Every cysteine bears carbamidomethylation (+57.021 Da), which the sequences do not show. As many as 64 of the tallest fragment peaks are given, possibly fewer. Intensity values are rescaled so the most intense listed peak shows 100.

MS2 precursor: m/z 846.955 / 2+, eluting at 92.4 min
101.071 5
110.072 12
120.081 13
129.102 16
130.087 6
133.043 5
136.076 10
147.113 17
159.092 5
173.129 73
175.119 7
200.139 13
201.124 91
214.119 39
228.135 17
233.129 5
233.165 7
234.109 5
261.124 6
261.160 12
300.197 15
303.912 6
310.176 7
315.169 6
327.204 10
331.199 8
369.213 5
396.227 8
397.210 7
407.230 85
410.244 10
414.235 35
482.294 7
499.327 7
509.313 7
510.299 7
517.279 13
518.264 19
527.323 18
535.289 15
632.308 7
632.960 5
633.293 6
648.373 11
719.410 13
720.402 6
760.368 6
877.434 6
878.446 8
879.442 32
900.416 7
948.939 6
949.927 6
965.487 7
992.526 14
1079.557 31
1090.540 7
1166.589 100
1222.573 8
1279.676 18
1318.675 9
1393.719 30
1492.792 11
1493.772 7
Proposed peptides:
  TVVNISSLCALQPYK (99%)
Modified residues: only the fixed ones
Chemical formula: C75H125N19O23S
Calculated mass: 1691.8916 Da
Matched intensity: 79%
Bonds covered: 13 of 14
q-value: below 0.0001
Protein: Sepiapterin reductase (Spr, Q64105)
Organism: Mus musculus
Residues whose order the peaks leave open: T1-V2
Peak annotations: 101.07 (immonium Q); 129.10 (y1-H2O); 130.09 (y1-NH3); 133.04 (immonium C(cam)); 136.08 (immonium Y); 147.11 (y1); 173.13 (a2); 200.14 (int NI-CO); 201.12 (b2); 214.12 (int VN); 228.14 (int NI); 233.13 (int PY-CO); 261.12 (int PY); 310.18 (y2); 315.17 (int NIS); 327.20 (int VNI); 396.23 (b4-H2O); 397.21 (b4-NH3); 407.23 (y3); 414.24 (b4); 499.33 (a5); 509.31 (b5-H2O); 510.30 (b5-NH3); 517.28 (y4-H2O); 518.26 (y4-NH3); 527.32 (b5); 535.29 (y4); 648.37 (y5); 719.41 (y6); 879.44 (y7); 992.53 (y8); 1079.56 (y9); 1166.59 (y10); 1279.68 (y11); 1393.72 (y12); 1492.79 (y13)

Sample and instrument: Species of origin: Mus musculus. Sample details: genotype: wild type; health: healthy. The enzyme used for digestion was trypsin. Fragmentation by HCD; spectra measured on Q Exactive HF-X.